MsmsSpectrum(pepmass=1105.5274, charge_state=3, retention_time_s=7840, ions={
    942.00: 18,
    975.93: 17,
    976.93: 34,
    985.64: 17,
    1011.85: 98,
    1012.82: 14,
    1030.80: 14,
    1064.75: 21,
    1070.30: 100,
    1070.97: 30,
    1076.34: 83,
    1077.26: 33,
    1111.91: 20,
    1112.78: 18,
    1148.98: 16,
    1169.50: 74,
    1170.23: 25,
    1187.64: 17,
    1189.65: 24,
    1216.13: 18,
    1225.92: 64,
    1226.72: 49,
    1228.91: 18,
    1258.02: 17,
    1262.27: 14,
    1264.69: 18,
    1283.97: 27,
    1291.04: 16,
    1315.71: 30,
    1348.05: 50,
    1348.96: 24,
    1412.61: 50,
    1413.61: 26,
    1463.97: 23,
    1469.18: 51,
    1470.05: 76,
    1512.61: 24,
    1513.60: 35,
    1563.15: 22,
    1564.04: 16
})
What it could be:
  FVSGMREEVIDSLVEKMAEADIDEELSTTA, strong, 90%
Calculated mass: 3313.5582 Da
Measured neutral mass: 3313.560 Da
Peaks accounted for:
  942.00 b25(3+)
  1011.85 b18(2+)
  1076.34 b19(2+)
  1111.91 b20(2+)
  1169.50 b21(2+)
  1225.92 b22(2+)
  1348.05 b24(2+)
  1412.61 b25(2+)
  1469.18 b26(2+)
  1512.61 b27(2+)
  1563.15 b28(2+)

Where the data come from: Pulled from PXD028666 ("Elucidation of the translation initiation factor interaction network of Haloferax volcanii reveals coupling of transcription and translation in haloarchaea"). organism=Haloferax volcanii. Sample conditions: material: cytoplasmic extract, nickel affinity eluate; extract: His6-tag co-affinity isolation, tryptic digest. Protease used: trypsin. The measurements used LTQ Orbitrap Velos as the mass spectrometer and CID for fragmentation. Fragment m/z values are accurate only to about 0.5.